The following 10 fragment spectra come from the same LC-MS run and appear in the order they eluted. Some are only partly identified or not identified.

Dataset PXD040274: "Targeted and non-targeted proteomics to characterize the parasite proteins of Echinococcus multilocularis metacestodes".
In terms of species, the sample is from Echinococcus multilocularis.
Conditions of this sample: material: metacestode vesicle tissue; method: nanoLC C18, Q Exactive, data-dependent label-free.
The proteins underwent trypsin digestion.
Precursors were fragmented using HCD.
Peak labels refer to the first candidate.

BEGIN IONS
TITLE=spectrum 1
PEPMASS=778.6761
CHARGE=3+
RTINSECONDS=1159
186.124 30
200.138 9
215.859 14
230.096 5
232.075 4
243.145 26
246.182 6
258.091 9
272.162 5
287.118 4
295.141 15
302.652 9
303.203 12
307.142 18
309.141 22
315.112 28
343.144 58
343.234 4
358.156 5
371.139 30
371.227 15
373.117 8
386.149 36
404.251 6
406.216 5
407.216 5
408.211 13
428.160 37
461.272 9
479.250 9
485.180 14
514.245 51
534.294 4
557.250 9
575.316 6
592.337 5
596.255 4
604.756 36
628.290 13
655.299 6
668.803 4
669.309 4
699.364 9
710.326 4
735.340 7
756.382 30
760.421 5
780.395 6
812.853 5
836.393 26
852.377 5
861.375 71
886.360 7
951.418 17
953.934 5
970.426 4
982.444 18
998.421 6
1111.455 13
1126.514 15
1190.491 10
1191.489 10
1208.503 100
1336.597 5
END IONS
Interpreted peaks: 246.182 is y2 +VK, 303.203 is y3 +G, 404.251 is y4 +T, 461.272 is y5 +G, 575.316 is y6 +N, 735.340 is y7 +C[Carbamidomethyl], 836.393 is y8 +T, 951.418 is y9 +D, 1111.455 is y10 +C[Carbamidomethyl], 1208.503 is y11 +P, 604.756 is y11²⁺, 1336.597 is y12 +K, 668.803 is y12²⁺, 812.853 is y15²⁺ +GC[Carbamidomethyl]A, 861.375 is y16²⁺ +P, 953.934 is y18²⁺ +GK, 982.444 is y19²⁺ +G, 371.139 is b4, 428.160 is b5 +G, 485.180 is b6 +G, 307.142 is b7²⁺ +K, 710.326 is b8 +P, 998.421 is b11 +GC[Carbamidomethyl]A, 1126.514 is b12 +K, 1190.491 is y11-H2O, 1191.489 is y11-NH3, 852.377 is y16-H2O²⁺, 596.255 is b7-NH3, 343.144 is a4, 970.426 is a11, 186.124 is internal GK, 200.138 is internal AK, 230.096 is internal PC[Carbamidomethyl]-CO, 232.075 is internal C[Carbamidomethyl]A, 243.145 is internal GGK, 258.091 is internal PC[Carbamidomethyl], 315.112 is internal PGC[Carbamidomethyl], 373.117 is internal PC[Carbamidomethyl]D, 386.149 is internal PGC[Carbamidomethyl]A, 514.245 is internal PGC[Carbamidomethyl]AK, 669.309 is y12²⁺ 13C
ID: C[Pyro-carbamidomethyl]GGIGGKPGC[Carbamidomethyl]AKPC[Carbamidomethyl]DTC[Carbamidomethyl]NGTGVK 70%
Observed mass: 2333.006 Da

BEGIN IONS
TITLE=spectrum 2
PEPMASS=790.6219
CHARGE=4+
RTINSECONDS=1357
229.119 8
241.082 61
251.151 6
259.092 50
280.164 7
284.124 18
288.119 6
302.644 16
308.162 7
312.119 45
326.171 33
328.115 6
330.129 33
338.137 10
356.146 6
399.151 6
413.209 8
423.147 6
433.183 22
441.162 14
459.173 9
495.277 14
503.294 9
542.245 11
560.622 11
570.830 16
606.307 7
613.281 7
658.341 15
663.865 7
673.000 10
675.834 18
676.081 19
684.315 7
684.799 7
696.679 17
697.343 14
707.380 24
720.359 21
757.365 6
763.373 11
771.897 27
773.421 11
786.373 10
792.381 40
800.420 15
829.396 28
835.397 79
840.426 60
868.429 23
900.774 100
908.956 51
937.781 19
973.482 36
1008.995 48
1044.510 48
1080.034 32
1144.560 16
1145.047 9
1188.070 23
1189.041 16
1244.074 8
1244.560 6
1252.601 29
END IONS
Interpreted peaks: 503.294 is y4, 800.420 is y7 +PAE, 570.830 is y10²⁺ +AIR, 663.865 is y12²⁺ +GE, 707.380 is y13²⁺ +S, 771.897 is y14²⁺ +E, 840.426 is y15²⁺ +H, 560.622 is y15³⁺, 908.956 is y16²⁺ +H, 606.307 is y16³⁺, 973.482 is y17²⁺ +E, 1008.995 is y18²⁺ +A, 673.000 is y18³⁺, 1044.510 is y19²⁺ +A, 696.679 is y19³⁺, 1080.034 is y20²⁺ +A, 720.359 is y20³⁺, 1144.560 is y21²⁺ +E, 763.373 is y21³⁺, 1188.070 is y22²⁺ +S, 792.381 is y22³⁺, 1252.601 is y23²⁺ +E, 835.397 is y23³⁺, 868.429 is y24³⁺ +V, 900.774 is y25³⁺ +P, 330.129 is b3 +EAE, 459.173 is b4 +E, 308.162 is y5-NH3²⁺, 1244.074 is y23-NH3²⁺, 312.119 is b3-H2O, 441.162 is b4-H2O, 229.119 is internal VE, 241.082 is internal EE-H2O, 259.092 is internal EE, 288.119 is internal SEA, 326.171 is internal EPV, 338.137 is internal EEP-H2O, 356.146 is internal EEP, 542.245 is internal PVESE, 613.281 is internal PVESEA
ID: EAEEPVESEAAAEHHESGEAIRPAEVTQR at M+1 98%
Monoisotopic mass: 3157.4548 Da; Observed mass: 3158.458 Da (M+1 peak)

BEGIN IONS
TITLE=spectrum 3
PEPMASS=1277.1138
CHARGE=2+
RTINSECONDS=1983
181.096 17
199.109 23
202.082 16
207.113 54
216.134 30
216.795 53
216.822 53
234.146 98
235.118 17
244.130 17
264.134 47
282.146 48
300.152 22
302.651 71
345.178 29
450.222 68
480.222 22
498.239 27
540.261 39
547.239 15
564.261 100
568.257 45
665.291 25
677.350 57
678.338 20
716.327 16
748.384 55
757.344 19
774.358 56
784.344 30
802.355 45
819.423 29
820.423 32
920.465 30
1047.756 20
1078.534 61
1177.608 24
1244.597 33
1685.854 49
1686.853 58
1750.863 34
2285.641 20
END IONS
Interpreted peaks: 234.146 is y2 +SK, 450.222 is y4 +SE, 564.261 is y5 +N, 677.350 is y6 +L, 748.384 is y7 +A, 819.423 is y8 +A, 920.465 is y9 +T, 1078.534 is y11 +SA, 1177.608 is y12 +V, 665.291 is b6, 802.355 is b7 +H, 216.134 is y2-H2O, 345.178 is y3-H2O, 547.239 is y5-NH3, 784.344 is b7-H2O, 207.113 is a2, 774.358 is a7, 181.096 is internal PT-H2O, 199.109 is internal PT, 202.082 is internal NS, 235.118 is internal HP, 244.130 is internal ATA, 568.257 is internal PTTMH, 820.423 is y8 13C
ID: SFPTTMHPM[Oxidation]SQLVSATAALNSESK at M+2 80%; else SFPTTMHPM[Oxidation]SQ[Deamidated]LVSATAALNSESK at M+1 5%
Either deamidation, or the instrument picked a heavier isotope.
Observed mass: 2552.213 Da (M+2 peak)

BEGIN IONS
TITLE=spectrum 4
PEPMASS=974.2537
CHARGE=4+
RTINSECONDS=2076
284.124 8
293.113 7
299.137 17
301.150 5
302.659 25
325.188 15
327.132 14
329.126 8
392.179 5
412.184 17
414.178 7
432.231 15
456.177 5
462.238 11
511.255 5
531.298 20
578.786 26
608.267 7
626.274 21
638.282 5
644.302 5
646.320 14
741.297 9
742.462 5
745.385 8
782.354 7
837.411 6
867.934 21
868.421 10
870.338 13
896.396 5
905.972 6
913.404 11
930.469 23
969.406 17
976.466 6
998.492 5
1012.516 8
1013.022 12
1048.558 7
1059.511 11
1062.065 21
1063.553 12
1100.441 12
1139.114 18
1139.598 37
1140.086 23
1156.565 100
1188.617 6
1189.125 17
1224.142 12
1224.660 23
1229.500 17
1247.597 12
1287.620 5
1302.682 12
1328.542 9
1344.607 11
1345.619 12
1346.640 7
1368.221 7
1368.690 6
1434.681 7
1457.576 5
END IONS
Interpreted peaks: 432.231 is y4, 531.298 is y5 +V, 646.320 is y6 +D, 745.385 is y7 +V, 930.469 is y9 +GQ, 1059.511 is y10 +E, 1156.565 is y11 +P, 578.786 is y11²⁺, 1368.690 is b26²⁺, 1287.620 is y25-NH3²⁺, 284.124 is internal PEG, 412.184 is internal PEGQ, 626.274 is internal PEGQVD
ID: VKKPHVEVGTPEVEAHVDVPGVEVGM[Oxidation]PEGQVDVGMPK at M+2 50%; else VKKPHVEVGTPEVEAHVDVP[Oxidation]GVEVGMPEGQVDVGMPK at M+2 5%
These differ only in where the modification sits.
Observed mass: 3892.986 Da (M+2 peak)

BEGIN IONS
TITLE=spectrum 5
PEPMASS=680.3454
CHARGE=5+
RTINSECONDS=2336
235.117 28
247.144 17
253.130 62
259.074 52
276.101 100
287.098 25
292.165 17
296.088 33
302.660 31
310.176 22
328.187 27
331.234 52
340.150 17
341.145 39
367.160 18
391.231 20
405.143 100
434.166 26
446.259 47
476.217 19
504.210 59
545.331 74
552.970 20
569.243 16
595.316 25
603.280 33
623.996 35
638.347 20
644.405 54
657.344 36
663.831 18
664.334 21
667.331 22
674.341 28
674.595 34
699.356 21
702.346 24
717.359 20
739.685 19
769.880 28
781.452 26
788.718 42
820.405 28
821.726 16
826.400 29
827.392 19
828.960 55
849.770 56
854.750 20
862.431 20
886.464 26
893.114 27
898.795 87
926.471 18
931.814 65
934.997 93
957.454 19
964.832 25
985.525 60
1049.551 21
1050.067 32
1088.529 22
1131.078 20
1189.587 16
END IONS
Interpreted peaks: 331.234 is y3 +LAK, 446.259 is y4 +D, 545.331 is y5 +V, 644.405 is y6 +V, 781.452 is y7 +H, 391.231 is y7²⁺, 828.960 is y15²⁺, 552.970 is y15³⁺, 886.464 is y16²⁺ +D, 934.997 is y17²⁺ +P, 985.525 is y18²⁺ +T, 657.344 is y18³⁺, 1049.551 is y19²⁺ +K, 1131.078 is y20²⁺ +Y, 849.770 is y23³⁺ +GND, 898.795 is y24³⁺ +F, 931.814 is y25³⁺ +V, 964.832 is y26³⁺ +V, 276.101 is b2 +M[Oxidation]Q, 405.143 is b3 +E, 504.210 is b4 +V, 603.280 is b5 +V, 702.346 is b6 +V, 926.471 is y17-NH3²⁺, 259.074 is b2-NH3, 341.145 is b3-CH4SO, 638.347 is b6-CH4SO, 476.217 is a4, 247.144 is internal VF, 287.098 is internal GND, 292.165 is internal YK, 310.176 is internal EVV-H2O, 328.187 is internal EVV, 434.166 is internal FGND
ID: M[Oxidation]QEVVVFGNDYKTPDGTGIRDYIHVVDLAK at M+2 95%; else M[Oxidation]QEVVVFGN[Deamidated]DYKTPDGTGIRDYIHVVDLAK at M+1 5%
Either deamidation, or the instrument picked a heavier isotope.
Monoisotopic mass: 3394.6867 Da; Observed mass: 3396.691 Da (M+2 peak)

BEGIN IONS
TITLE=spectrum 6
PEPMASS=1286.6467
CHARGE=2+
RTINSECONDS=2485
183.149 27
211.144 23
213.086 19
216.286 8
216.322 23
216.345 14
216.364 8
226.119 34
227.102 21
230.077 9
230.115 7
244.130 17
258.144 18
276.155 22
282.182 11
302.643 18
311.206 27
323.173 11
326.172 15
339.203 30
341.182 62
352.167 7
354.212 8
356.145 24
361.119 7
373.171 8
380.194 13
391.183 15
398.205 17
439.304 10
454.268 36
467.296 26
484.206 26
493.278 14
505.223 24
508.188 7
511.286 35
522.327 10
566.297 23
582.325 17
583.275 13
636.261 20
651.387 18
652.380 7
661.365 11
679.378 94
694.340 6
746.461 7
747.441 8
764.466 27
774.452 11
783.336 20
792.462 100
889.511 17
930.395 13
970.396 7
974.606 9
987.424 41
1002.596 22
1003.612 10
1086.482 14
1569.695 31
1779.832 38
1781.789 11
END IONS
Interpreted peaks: 276.155 is y2 +EK, 391.183 is y3 +D, 505.223 is y4 +N, 636.261 is y5 +M, 783.336 is y6 +F, 930.395 is y7 +F, 987.424 is y8 +G, 1086.482 is y9 +V, 1569.695 is y13, 1779.832 is y15 +PL, 211.144 is b2 +LP, 326.172 is b3 +D, 454.268 is b4 +K, 511.286 is b5 +G, 679.378 is b7 +PA, 792.462 is b8 +I, 889.511 is b9 +P, 1002.596 is b10 +L, 258.144 is y2-H2O, 373.171 is y3-H2O, 970.396 is y8-NH3, 493.278 is b5-H2O, 661.365 is b7-H2O, 774.452 is b8-H2O, 183.149 is a2, 651.387 is a7, 764.466 is a8, 974.606 is a10, 213.086 is internal PD, 226.119 is internal GPA, 227.102 is internal PE, 230.077 is internal ND, 244.130 is internal DK, 282.182 is internal PAI, 339.203 is internal GPAI, 341.182 is internal PDK, 352.167 is internal GFF, 354.212 is internal KGPA, 356.145 is internal PEE, 361.119 is internal MND, 398.205 is internal PDKG, 484.206 is internal PEEQ, 508.188 is internal FMND, 566.297 is internal PDKGPA, 583.275 is internal PEEQV, 694.340 is internal PLPEEQ
ID: LPDKGPAIPLPEEQVGFFMNDEK at M+1 99%
Monoisotopic mass: 2570.2727 Da; Observed mass: 2571.279 Da (M+1 peak)

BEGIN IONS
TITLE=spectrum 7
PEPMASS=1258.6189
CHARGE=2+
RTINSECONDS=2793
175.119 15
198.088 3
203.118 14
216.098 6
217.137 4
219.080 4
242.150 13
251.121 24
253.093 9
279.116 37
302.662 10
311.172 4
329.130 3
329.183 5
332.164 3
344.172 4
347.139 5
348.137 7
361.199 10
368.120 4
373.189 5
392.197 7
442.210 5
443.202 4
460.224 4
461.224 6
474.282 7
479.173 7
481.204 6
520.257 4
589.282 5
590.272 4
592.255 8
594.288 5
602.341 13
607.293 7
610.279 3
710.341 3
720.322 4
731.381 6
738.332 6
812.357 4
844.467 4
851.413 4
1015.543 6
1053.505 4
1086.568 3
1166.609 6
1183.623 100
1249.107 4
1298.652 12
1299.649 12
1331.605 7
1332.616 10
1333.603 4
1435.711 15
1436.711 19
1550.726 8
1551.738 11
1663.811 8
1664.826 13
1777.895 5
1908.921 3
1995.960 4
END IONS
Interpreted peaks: 175.119 is y1 +R, 361.199 is y2 +W, 474.282 is y3 +I, 602.341 is y4 +Q, 731.381 is y5 +E, 844.467 is y6 +L, 1015.543 is y8 +GN, 1086.568 is y9 +A, 1183.623 is y10 +P, 1298.652 is y11 +D, 1435.711 is y12 +H, 1550.726 is y13 +D, 1663.811 is y14 +L, 279.116 is b2 +FM, 392.197 is b3 +I, 520.257 is b4 +Q, 607.293 is b5 +S, 738.332 is b6 +M, 851.413 is b7 +I, 1331.605 is b11, 344.172 is y2-NH3, 1166.609 is y10-NH3, 1053.505 is y18-NH3²⁺, 589.282 is b5-H2O, 590.272 is b5-NH3, 720.322 is b6-H2O, 251.121 is a2, 710.341 is a6, 1249.107 is p-NH3²⁺, 198.088 is internal QS-H2O, 216.098 is internal QS, 219.080 is internal SM, 242.150 is internal IQ, 253.093 is internal DH, 311.172 is internal IQS-H2O, 329.130 is internal QSM-H2O, 329.183 is internal IQS, 332.164 is internal SMI, 347.139 is internal QSM, 368.120 is internal DHD, 373.189 is internal MIQ, 460.224 is internal MIQS, 481.204 is internal LDHD, 1299.649 is y11 13C, 1332.616 is b11 13C, 1436.711 is y12 13C, 1551.738 is y13 13C, 1664.826 is y14 13C
ID: FMIQSMILDHDPAGNLEQIWR at M+2 99%
Monoisotopic mass: 2513.2195 Da; Observed mass: 2515.223 Da (M+2 peak)

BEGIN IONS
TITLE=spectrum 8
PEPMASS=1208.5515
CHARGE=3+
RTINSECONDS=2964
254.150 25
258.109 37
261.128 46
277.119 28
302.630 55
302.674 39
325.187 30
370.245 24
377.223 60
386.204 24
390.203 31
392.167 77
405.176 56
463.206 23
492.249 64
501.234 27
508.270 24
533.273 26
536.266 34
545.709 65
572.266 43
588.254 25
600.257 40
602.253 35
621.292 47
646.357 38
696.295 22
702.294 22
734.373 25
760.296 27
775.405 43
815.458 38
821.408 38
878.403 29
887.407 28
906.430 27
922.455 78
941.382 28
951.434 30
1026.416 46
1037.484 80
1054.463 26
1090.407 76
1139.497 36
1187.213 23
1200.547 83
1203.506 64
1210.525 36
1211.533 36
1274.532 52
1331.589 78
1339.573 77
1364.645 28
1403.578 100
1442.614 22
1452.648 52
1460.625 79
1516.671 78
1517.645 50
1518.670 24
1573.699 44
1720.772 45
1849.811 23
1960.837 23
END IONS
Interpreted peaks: 377.223 is y3 +MVK, 492.249 is y4 +D, 621.292 is y5 +E, 734.373 is y6 +L, 821.408 is y7 +S, 922.455 is y8 +T, 1037.484 is y9 +D, 1200.547 is y10 +Y, 1331.589 is y11 +M, 1460.625 is y12 +E, 1573.699 is y13 +L, 1720.772 is y14 +F, 1849.811 is y15 +E, 261.128 is b2 +M[Oxidation]I, 392.167 is b3 +M, 463.206 is b4 +A, 600.257 is b5 +H, 760.296 is b6 +C[Carbamidomethyl], 1090.407 is b9 +NTD, 545.709 is b9²⁺, 1203.506 is b10 +L, 602.253 is b10²⁺, 1274.532 is b11 +A, 1403.578 is b12 +E, 702.294 is b12²⁺, 1516.671 is b13 +I, 951.434 is b16²⁺ +KQE, 1442.614 is y12-H2O, 1960.837 is y16-NH3, 536.266 is b5-CH4SO, 696.295 is b6-CH4SO, 1026.416 is b9-CH4SO, 1139.497 is b10-CH4SO, 1339.573 is b12-CH4SO, 878.403 is b15-NH3²⁺, 572.266 is a5, 258.109 is internal QE, 277.119 is internal EF, 370.245 is internal IKQ, 386.204 is internal KQE, 390.203 is internal EFL, 405.176 is internal QEF, 533.273 is internal KQEF
ID: M[Oxidation]IMAHC[Carbamidomethyl]NTDLAEIKQEFLEMYDTSLEDMVK at M+2 98%
Monoisotopic mass: 3620.6217 Da; Observed mass: 3622.633 Da (M+2 peak)

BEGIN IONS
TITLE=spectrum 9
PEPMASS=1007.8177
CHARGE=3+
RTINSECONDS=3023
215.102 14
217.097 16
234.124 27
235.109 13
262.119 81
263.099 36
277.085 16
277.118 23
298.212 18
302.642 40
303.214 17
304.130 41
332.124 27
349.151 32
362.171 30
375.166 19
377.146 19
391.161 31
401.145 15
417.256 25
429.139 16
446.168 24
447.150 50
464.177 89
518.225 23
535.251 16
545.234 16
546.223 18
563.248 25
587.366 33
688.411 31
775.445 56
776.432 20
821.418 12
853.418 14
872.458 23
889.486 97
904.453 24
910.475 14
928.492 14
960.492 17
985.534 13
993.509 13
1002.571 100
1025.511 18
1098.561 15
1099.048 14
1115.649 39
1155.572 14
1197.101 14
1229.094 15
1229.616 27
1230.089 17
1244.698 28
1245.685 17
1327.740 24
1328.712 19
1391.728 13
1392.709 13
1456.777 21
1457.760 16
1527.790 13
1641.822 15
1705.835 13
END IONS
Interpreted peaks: 303.214 is y2 +KR, 417.256 is y3 +N, 587.366 is y5 +GL, 688.411 is y6 +T, 775.445 is y7 +S, 889.486 is y8 +N, 1002.571 is y9 +L, 1115.649 is y10 +I, 1244.698 is y11 +E, 1391.728 is y12 +M[Oxidation], 1705.835 is y15 +NAE, 853.418 is y15²⁺, 960.492 is y17²⁺ +LT, 1098.561 is y19²⁺ +FE, 1155.572 is y20²⁺ +N, 1229.094 is y21²⁺ +F, 349.151 is b3 +SNF, 464.177 is b4 +D, 563.248 is b5 +V, 872.458 is y8-NH3, 985.534 is y9-NH3, 1327.740 is y12-CH4SO, 1456.777 is y13-CH4SO, 928.492 is y17-CH4SO²⁺, 1197.101 is y21-CH4SO²⁺, 332.124 is b3-NH3, 446.168 is b4-H2O, 447.150 is b4-NH3, 545.234 is b5-H2O, 546.223 is b5-NH3, 535.251 is a5, 215.102 is internal DV, 234.124 is internal NF-CO, 262.119 is internal NF, 277.085 is internal EM[Oxidation], 277.118 is internal FE, 362.171 is internal FDV, 377.146 is internal NFD, 391.161 is internal NFE
ID: SNFDVFNFELTNAEM[Oxidation]EILNSTGLNKR at M+2 60%; else SNFDVFNFELTN[Deamidated]AEM[Oxidation]EILNSTGLNKR at M+1 20%; else SNFDVFN[Deamidated]FELTNAEM[Oxidation]EILNSTGLNKR at M+1 15%
Either deamidation, or the instrument picked a heavier isotope.
Observed mass: 3020.431 Da (M+2 peak)

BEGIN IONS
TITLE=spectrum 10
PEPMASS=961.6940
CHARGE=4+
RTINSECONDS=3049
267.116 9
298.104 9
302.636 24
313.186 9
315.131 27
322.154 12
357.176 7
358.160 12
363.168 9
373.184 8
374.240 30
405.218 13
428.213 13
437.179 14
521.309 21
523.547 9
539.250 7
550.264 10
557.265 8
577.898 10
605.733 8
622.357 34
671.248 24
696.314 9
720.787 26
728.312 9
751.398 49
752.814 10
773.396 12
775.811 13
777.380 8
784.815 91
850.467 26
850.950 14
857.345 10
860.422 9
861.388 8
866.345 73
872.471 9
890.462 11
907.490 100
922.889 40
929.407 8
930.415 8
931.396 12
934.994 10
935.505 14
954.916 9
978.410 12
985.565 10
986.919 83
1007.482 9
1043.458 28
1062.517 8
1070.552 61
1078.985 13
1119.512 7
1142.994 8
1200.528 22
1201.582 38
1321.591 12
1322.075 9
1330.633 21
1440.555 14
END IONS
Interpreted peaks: 374.240 is y3 +NIK, 521.309 is y4 +F, 622.357 is y5 +T, 751.398 is y6 +E, 850.467 is y7 +V, 907.490 is y8 +G, 1070.552 is y9 +Y, 1201.582 is y10 +M, 1330.633 is y11 +E, 605.733 is b10²⁺, 671.248 is b11²⁺ +M, 1440.555 is b12 +V, 720.787 is b12²⁺, 784.815 is b13²⁺ +Q, 523.547 is b13³⁺, 866.345 is b14²⁺ +Y, 577.898 is b14³⁺, 922.889 is b15²⁺ +L, 986.919 is b16²⁺ +Q, 1043.458 is b17²⁺ +I, 1078.985 is b18²⁺ +A, 1142.994 is b19²⁺ +Q, 1200.528 is b20²⁺ +D, 1321.591 is b22²⁺ +LE, 890.462 is y8-NH3, 775.811 is b13-H2O²⁺, 857.345 is b14-H2O²⁺, 978.410 is b16-NH3²⁺, 313.186 is internal QIA, 315.131 is internal AQD, 357.176 is internal QDL, 358.160 is internal DLE, 363.168 is internal TFN, 373.184 is internal SRE, 428.213 is internal IAQD
ID: DHHDM[Oxidation]SREDAMVQYLQIAQDLEMYGVETFNIK at M+1 90%; else DHHDMSREDAM[Oxidation]VQYLQIAQDLEMYGVETFNIK at M+1 5%
These differ only in where the modification sits.
Monoisotopic mass: 3841.7386 Da; Observed mass: 3842.747 Da (M+1 peak)